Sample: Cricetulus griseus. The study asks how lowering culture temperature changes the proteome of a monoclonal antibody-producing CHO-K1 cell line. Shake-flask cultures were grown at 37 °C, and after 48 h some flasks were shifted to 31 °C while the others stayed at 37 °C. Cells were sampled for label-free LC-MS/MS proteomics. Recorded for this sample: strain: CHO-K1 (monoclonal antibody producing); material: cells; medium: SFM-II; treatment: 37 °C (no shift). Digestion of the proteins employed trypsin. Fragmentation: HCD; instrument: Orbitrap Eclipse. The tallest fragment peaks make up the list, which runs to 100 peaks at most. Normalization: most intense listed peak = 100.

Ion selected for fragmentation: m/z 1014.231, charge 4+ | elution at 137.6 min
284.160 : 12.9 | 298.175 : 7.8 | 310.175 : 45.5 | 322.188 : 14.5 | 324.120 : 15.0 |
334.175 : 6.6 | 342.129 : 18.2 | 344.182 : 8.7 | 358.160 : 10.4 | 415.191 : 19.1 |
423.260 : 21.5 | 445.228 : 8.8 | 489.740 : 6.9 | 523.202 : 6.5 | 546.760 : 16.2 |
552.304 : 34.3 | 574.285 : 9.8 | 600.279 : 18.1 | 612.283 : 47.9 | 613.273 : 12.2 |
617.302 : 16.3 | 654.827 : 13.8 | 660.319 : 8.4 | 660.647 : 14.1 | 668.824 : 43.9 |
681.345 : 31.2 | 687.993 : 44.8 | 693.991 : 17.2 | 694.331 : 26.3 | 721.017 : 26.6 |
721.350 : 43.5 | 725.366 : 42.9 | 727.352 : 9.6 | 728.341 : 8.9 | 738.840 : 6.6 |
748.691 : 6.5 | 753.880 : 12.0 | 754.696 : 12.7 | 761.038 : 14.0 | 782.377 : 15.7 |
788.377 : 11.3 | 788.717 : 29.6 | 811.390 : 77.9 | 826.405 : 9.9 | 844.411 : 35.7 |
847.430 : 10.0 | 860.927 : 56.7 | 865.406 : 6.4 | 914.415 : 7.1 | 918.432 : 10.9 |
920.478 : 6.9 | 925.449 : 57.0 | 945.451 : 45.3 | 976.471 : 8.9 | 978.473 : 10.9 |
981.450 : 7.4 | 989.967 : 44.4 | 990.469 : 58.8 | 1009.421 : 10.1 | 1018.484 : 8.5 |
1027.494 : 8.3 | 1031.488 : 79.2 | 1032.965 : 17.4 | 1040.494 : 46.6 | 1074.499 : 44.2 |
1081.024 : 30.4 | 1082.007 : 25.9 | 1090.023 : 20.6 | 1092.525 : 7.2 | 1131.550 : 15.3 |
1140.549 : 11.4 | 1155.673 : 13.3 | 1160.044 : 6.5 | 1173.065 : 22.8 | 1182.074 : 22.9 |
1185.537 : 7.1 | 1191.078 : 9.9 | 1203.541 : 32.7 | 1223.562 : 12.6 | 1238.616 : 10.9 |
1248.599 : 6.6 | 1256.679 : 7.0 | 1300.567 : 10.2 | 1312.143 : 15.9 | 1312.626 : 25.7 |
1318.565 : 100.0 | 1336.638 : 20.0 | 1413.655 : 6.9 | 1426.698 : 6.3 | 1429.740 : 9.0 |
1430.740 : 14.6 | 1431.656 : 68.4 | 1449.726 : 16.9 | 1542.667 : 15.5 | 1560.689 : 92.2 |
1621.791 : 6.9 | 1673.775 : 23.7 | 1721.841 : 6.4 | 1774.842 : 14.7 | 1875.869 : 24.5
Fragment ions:
- 310.175: y2 +YK
- 423.260: y3 +I
- 552.304: y4 +E
- 681.345: y5 +E
- 844.411: y6 +Y
- 945.451: y7 +T
- 1074.499: y8 +E
- 1203.541: y9 +E
- 1318.565: y10 +D
- 1431.656: y11 +I
- 1560.689: y12 +E
- 1673.775: y13 +I
- 1774.842: y14 +T
- 1875.869: y15 +T
- 322.188: b3 +LHA
- 600.279: b5 +YD
- 728.341: b6 +Q
- 865.406: b7 +H
- 978.473: b8 +L
- 489.740: b8^2+
- 1092.525: b9 +N
- 546.760: b9^2+
- 1223.562: b10 +M
- 612.283: b10^2+
- 1336.638: b11 +I
- 668.824: b11^2+
- 1449.726: b12 +L
- 725.366: b12^2+
- 753.880: b13^2+ +G
- 1621.791: b14 +D
- 811.390: b14^2+
- 860.927: b15^2+ +V
- 574.285: b15^3+
- 925.449: b16^2+ +E
- 617.302: b16^3+
- 989.967: b17^2+ +E
- 660.319: b17^3+
- 1040.494: b18^2+ +T
- 693.991: b18^3+
- 1090.023: b19^2+ +V
- 1140.549: b20^2+ +T
- 1191.078: b21^2+ +T
- 1312.143: b23^2+ +IE
- 826.405: y6-18
- 1185.537: y9-18
- 1300.567: y10-18
- 1413.655: y11-18
- 1542.667: y12-18
- 981.450: b17-17^2+
- 1031.488: b18-18^2+
- 1081.024: b19-18^2+
- 1131.550: b20-18^2+
- 1182.074: b21-18^2+
- 1238.616: b22-18^2+
- 344.182: internal TIE
- 358.160: internal VEE
- 445.228: internal TTIE
- 523.202: internal EETY
- 694.331: b18^3+ 13C
- 990.469: b17^2+ 13C
Putative peptide: LHAYDQHLNMILGDVEETVTTIEIDEETYEEIYK
Estimated confidence: 99%
Mods: none
Chemical formula: C179H273N41O64S
Calculated monoisotopic mass: 4052.9089 Da
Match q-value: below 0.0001
Species: Cricetulus griseus
Order not fixed by the main ion series: L1-A3, Y4-D5, Y33-K34